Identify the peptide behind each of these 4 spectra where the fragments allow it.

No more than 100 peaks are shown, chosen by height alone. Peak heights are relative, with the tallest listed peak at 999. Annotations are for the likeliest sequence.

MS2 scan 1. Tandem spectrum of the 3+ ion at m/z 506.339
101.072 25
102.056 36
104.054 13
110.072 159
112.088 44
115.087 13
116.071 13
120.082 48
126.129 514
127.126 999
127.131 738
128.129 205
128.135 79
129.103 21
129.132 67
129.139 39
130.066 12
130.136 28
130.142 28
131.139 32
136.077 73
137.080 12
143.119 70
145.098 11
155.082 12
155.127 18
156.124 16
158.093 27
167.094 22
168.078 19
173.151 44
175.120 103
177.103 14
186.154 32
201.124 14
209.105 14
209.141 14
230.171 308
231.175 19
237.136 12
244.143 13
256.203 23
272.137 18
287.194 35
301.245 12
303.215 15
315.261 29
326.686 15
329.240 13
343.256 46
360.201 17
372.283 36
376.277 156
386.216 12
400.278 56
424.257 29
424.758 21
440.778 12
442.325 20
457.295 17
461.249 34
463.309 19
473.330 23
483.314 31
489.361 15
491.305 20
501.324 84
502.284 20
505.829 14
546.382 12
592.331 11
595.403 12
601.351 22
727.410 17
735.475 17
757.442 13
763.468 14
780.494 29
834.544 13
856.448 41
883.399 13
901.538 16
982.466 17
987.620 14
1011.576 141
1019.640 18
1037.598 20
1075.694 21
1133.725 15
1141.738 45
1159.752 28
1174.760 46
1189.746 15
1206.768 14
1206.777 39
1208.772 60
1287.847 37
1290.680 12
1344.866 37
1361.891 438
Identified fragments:
376.277  y1+ +K(+229.16)
491.305  y2+ +D
1075.694  y5+ +NK(+229.16)I
1174.760  y6+ +V
343.256  b1+ +(+229.16)-I
442.325  b2+ +V
1141.738  b6+
315.261  a1+
230.171  cleaved tag
126.129  tag reporter
127.126  tag reporter
127.131  tag reporter
128.129  tag reporter
128.135  tag reporter
129.132  tag reporter
129.139  tag reporter
130.136  tag reporter
130.142  tag reporter
131.139  tag reporter
231.175  cleaved tag isotope
Candidate sequences:
1) (+229.16)-IVNK(+229.16)IDK(+229.16) (confidence 85%)
2) other (confidence 15%)

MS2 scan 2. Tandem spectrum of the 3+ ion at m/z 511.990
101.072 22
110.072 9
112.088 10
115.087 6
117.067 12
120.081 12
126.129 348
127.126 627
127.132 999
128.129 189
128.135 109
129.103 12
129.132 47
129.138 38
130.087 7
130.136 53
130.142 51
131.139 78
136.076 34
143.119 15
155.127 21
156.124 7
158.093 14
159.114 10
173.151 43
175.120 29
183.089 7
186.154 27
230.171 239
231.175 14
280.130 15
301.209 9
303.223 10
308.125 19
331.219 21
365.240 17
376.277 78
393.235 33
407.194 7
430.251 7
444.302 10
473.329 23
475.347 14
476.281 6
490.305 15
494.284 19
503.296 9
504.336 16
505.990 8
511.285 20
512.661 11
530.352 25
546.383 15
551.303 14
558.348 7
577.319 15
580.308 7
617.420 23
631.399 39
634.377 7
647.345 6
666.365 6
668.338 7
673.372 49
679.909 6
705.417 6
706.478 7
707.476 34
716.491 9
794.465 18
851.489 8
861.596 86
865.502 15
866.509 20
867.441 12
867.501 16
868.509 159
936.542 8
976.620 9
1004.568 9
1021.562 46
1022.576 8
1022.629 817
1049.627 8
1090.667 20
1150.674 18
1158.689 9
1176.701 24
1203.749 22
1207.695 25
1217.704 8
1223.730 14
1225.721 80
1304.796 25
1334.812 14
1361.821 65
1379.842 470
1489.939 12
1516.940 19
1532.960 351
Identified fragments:
376.277  y1+ +K(+229.16)
504.336  y2+ +Q
861.596  y3+ +K(+229.16)
976.620  y4+ +D
1090.667  y5+ +N
1203.749  y6+ +L
331.219  b1+ +(+229.16)-T
444.302  b2+ +L
558.348  b3+ +N
673.372  b4+ +D
1158.689  b6+ +K(+229.16)Q
303.223  a1+
530.352  a3+
505.990  precursor-H2O+++
101.072  Q immonium
230.171  cleaved tag
126.129  tag reporter
127.126  tag reporter
127.132  tag reporter
128.129  tag reporter
128.135  tag reporter
129.132  tag reporter
129.138  tag reporter
130.136  tag reporter
130.142  tag reporter
131.139  tag reporter
231.175  cleaved tag isotope
Candidate sequences:
1) (+229.16)-TLNDK(+229.16)QK(+229.16) (confidence 90%)

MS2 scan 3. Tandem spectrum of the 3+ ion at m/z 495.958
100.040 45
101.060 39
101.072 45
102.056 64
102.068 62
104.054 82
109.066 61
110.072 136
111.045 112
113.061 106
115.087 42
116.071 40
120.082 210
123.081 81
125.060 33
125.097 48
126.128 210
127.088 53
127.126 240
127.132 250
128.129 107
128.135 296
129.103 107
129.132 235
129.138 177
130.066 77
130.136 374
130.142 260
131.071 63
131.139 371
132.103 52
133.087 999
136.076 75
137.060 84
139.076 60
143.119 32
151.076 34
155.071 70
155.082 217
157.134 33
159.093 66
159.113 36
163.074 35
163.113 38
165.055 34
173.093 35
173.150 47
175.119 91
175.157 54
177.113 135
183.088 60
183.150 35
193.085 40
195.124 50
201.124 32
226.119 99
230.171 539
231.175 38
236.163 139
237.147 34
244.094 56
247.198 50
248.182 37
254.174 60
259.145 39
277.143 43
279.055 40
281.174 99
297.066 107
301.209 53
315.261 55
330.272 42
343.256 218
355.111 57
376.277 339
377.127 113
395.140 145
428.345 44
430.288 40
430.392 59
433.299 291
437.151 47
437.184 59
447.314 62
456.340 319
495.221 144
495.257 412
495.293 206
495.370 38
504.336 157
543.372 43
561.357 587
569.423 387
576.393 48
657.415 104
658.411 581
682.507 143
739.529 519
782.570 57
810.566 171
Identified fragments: no ion series assigned
Candidate sequences: no reliable match

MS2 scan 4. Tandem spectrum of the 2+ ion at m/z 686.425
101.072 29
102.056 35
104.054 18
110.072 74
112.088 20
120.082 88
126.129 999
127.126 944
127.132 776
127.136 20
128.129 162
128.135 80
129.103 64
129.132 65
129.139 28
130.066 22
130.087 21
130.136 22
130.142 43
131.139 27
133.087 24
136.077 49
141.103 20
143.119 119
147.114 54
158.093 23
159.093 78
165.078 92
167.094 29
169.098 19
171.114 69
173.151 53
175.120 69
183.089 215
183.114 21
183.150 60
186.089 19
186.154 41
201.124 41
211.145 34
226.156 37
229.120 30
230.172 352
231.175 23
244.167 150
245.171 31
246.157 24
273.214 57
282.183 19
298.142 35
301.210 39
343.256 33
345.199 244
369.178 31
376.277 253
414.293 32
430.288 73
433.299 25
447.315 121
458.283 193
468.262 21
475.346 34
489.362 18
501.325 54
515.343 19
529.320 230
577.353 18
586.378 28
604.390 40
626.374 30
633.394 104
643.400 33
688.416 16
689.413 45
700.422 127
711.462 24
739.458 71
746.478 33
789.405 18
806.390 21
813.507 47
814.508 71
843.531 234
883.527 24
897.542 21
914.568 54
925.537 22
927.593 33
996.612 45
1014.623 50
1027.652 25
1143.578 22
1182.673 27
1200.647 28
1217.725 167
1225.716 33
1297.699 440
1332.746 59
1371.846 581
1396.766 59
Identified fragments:
376.277  y1+ +K(+229.16)
447.315  y2+ +A
633.394  y3+ +W
746.478  y4+ +L
843.531  y5+ +P
914.568  y6+ +A
1027.652  y7+ +L
345.199  b1+ +(+229.16)-D
458.283  b2+ +L
529.320  b3+ +A
626.374  b4+ +P
739.458  b5+ +L
925.537  b6+ +W
897.542  y6-NH3+
430.288  a2+
501.325  a3+
711.462  a5+
1371.846  precursor+
282.183  internal-LAP
468.262  internal-APLW
159.093  W immonium
230.172  cleaved tag
126.129  tag reporter
127.126  tag reporter
127.132  tag reporter
127.136  tag reporter
128.129  tag reporter
128.135  tag reporter
129.132  tag reporter
129.139  tag reporter
130.136  tag reporter
130.142  tag reporter
131.139  tag reporter
231.175  cleaved tag isotope
Candidate sequences:
1) (+229.16)-DLAPLWAK(+229.16) (confidence 98%)

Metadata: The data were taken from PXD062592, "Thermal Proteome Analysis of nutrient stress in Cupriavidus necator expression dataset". Taxon: Cupriavidus necator H16. enzyme=trypsin. The instrument was Q Exactive. These are deconvoluted peaks, so an ion of higher charge, the precursor included, can appear at its 1+ m/z.